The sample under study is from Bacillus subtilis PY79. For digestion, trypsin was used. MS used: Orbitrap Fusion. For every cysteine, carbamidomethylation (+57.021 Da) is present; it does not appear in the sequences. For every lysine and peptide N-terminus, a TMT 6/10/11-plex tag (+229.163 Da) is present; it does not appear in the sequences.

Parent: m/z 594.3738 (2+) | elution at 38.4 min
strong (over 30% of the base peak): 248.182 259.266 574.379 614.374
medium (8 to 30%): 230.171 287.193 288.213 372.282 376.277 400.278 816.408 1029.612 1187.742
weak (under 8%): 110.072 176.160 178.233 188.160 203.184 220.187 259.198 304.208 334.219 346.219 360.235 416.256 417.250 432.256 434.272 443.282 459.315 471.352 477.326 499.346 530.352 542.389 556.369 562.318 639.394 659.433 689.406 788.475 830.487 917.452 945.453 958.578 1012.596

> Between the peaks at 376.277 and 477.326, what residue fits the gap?
A residue mass of 101.048, that of threonine (T), matches the observed gap of 101.049.

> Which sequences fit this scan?
GIVDPTK - secure

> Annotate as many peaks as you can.
ion	m/z
y3	574.379
b4	614.374
cleaved tag	230.171
prec	1187.742
b2	400.278
y1	376.277
a2	372.282
b1	287.193
b3	499.346
y4	689.406
y2-18	459.315
y2	477.326
a3	471.352
y5	788.475
a1	259.198
y3-18	556.369

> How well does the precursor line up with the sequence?
Taking 594.3736 as the calculated m/z, the error equals +0.3 ppm.

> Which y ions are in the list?
y1, y2, y3, y4 and y5.

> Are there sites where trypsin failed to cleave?
None were missed.

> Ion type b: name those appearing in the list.
b1, b2, b3 and b4.